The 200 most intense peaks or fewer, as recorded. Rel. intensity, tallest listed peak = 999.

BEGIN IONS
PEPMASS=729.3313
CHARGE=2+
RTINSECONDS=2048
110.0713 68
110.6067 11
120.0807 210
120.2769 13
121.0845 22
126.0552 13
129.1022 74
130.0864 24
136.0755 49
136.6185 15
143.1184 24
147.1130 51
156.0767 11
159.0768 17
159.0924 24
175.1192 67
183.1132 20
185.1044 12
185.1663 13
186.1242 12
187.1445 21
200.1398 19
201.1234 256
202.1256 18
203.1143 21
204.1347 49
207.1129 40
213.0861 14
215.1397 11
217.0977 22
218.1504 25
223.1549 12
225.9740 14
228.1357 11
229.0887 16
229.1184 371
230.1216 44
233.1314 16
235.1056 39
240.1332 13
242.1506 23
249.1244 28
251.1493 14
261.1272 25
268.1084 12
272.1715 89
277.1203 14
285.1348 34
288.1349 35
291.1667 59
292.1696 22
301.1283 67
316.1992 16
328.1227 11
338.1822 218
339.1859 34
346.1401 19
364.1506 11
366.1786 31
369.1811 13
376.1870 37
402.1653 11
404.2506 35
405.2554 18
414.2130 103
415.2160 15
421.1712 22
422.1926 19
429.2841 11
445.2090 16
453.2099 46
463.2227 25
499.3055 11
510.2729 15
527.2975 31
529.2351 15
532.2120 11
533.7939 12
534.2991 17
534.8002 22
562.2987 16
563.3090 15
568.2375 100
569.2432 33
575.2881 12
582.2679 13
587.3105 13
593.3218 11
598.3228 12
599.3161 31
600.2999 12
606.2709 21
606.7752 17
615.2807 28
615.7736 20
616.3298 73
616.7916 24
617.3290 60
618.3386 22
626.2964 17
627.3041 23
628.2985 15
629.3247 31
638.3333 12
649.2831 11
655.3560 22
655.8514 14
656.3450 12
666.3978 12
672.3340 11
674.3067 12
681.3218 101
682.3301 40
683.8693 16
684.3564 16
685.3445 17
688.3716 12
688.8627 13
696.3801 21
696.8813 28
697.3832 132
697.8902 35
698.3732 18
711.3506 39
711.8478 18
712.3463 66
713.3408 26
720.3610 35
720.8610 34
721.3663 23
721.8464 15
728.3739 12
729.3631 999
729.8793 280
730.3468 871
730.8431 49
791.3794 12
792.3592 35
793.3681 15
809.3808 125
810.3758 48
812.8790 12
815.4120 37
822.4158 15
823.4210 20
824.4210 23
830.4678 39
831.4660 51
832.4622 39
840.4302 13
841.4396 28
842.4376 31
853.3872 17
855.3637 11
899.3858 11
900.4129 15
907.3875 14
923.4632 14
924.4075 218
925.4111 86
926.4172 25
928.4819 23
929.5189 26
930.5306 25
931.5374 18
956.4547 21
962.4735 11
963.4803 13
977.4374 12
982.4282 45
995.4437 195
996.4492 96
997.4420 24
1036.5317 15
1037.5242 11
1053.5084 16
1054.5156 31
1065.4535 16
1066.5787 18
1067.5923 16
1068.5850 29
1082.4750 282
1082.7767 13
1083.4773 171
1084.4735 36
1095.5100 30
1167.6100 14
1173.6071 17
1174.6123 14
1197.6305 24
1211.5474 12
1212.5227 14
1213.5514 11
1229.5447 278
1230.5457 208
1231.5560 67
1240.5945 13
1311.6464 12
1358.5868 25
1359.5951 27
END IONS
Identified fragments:
- y1, 175.1192
- y2, 338.1822
- y3, 453.2099
- y4, 568.2375
- y5, 681.3218
- y6, 809.3808
- y7, 924.4075
- y8, 995.4437
- y9, 1082.4750
- y10, 1229.5447
- y10^2, 615.2807
- y11, 1358.5868
- b2, 229.1184
- b3, 376.1870
- b4, 463.2227
- b6, 649.2831
- y6-NH3, 792.3592
- y7-NH3, 907.3875
- y8-H2O, 977.4374
- y9-NH3, 1065.4535
- y10-NH3, 1212.5227
- y10-H2O^2, 606.2709
- b4-H2O, 445.2090
- a2, 201.1234
- internal SA, 159.0768
- internal FS-CO, 207.1129
- internal FS-H2O, 217.0977
- internal FS, 235.1056
- internal QI, 242.1506
- internal EF-CO, 249.1244
- internal EF, 277.1203
- internal EFS-H2O, 346.1401
- internal EFS, 364.1506
- internal SADQ, 402.1653
- internal FSAD, 421.1712
- Imm-F, 120.0807
- Imm-Y, 136.0755
- Imm-F iso1, 121.0845
- a2 iso1, 202.1256
- b2 iso1, 230.1216
- y2 iso1, 339.1859
- y4 iso1, 569.2432
- y10-H2O^2 iso1, 606.7752
- y5 iso1, 682.3301
- y6-NH3 iso1, 793.3681
- y7 iso1, 925.4111
- y7 iso2, 926.4172
- y8 iso1, 996.4492
- y9 iso1, 1083.4773
- y9 iso2, 1084.4735
- y10 iso1, 1230.5457
- y10 iso2, 1231.5560
- y11 iso1, 1359.5951
Candidate: VEFSADQIDDYR 0.99
PTMs: none; Calculated monoisotopic mass: 1456.6470 Da; Share of listed intensity explained: 41%; Cleavages seen: 11 of 11; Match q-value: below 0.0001; Precursor neutral mass: 1456.648 Da; Order not fixed by the main ion series: none
Apparently also in the isolation window: M(ox)LEHVTLPDISGK (2+, m/z 728.38): y1 147.1130, y2 204.1347, b2 261.1272, y3 291.1667, y4 404.2506, y6 616.3298, b5 626.2964, y8 830.4678, b7 840.4302

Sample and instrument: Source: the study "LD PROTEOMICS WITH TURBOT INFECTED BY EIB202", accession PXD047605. Species sampled: Scophthalmus maximus. Sample conditions: material: liver lipid droplets; time: 48 hours post-injection; treatment: PBS injection (control). For digestion, trypsin was used. MS/MS on Q Exactive HF, fragmentation by HCD.